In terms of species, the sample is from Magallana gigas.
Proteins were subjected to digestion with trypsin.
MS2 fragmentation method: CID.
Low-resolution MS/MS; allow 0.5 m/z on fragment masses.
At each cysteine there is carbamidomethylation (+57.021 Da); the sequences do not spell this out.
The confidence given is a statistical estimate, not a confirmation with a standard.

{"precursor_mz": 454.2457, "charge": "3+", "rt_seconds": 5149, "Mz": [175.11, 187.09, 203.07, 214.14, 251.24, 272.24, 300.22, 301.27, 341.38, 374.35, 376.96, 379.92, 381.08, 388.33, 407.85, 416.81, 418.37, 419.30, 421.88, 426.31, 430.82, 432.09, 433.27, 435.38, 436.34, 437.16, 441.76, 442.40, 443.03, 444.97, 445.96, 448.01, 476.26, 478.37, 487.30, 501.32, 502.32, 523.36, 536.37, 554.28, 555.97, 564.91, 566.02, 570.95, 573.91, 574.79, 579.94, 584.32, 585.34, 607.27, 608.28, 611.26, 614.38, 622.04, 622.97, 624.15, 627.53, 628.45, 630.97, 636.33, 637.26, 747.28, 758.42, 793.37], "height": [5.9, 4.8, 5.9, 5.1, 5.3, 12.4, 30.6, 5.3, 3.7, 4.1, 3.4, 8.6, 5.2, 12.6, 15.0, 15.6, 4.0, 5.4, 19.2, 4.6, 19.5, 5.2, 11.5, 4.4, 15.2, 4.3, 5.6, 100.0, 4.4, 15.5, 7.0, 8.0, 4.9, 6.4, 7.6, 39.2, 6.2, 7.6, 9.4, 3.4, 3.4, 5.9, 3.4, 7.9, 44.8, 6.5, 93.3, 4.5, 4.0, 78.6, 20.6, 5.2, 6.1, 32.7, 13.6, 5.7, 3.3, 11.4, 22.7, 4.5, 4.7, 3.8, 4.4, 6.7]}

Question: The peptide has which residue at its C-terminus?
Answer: Lysine (K).

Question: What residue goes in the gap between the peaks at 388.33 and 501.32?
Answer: Here the gap is 112.99, a match for leucine or isoleucine (L/I) with its residue mass of 113.08.

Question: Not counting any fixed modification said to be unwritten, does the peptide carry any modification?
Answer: No modifications to list.

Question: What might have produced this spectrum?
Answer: DSSDRWILIQK
Confidence: 99%

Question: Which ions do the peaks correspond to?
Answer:
388.33  y3 +IQK
501.32  y4 +L
536.37  y8++
579.94  y9++ +S
203.07  b2 +DS
747.28  b6
430.82  b7++ +I
421.88  b7-H2O++
175.11  a2
272.24  b5-H2O++ or b3-H2O
502.32  y4 isotope